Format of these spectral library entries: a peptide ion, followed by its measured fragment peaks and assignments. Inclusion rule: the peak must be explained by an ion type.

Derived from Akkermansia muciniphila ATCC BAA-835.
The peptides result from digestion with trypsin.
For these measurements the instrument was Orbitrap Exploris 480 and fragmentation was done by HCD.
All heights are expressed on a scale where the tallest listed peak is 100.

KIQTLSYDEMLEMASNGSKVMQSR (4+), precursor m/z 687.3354
{"mz": 102.055, "int": 39} "immonium E"
{"mz": 104.053, "int": 54} "immonium M"
{"mz": 136.075, "int": 42} "immonium Y"
{"mz": 175.119, "int": 25} "y1"
{"mz": 215.140, "int": 20} "internal TL"
{"mz": 243.134, "int": 19} "internal LE"
{"mz": 245.077, "int": 16} "internal DE"
{"mz": 503.758, "int": 14} "y9(2+)"
{"mz": 521.246, "int": 28} "y4"
{"mz": 547.274, "int": 38} "y10(2+)"
{"mz": 582.794, "int": 58} "y11(2+)"
{"mz": 620.321, "int": 28} "y5"
{"mz": 648.313, "int": 77} "y12(2+)"
{"mz": 703.836, "int": 28} "y13-H2O(2+)"
{"mz": 704.326, "int": 28} "y13-NH3(2+)"
{"mz": 712.833, "int": 100} "y13(2+)"
{"mz": 769.379, "int": 55} "y14(2+)"
{"mz": 835.451, "int": 56} "y7"
{"mz": 892.468, "int": 20} "y8"
{"mz": 949.512, "int": 35} "b8"
{"mz": 1078.550, "int": 64} "b9"
{"mz": 1093.541, "int": 16} "y10"
{"mz": 1164.589, "int": 24} "y11"
{"mz": 1209.581, "int": 30} "b10"
Est. probability: 0.99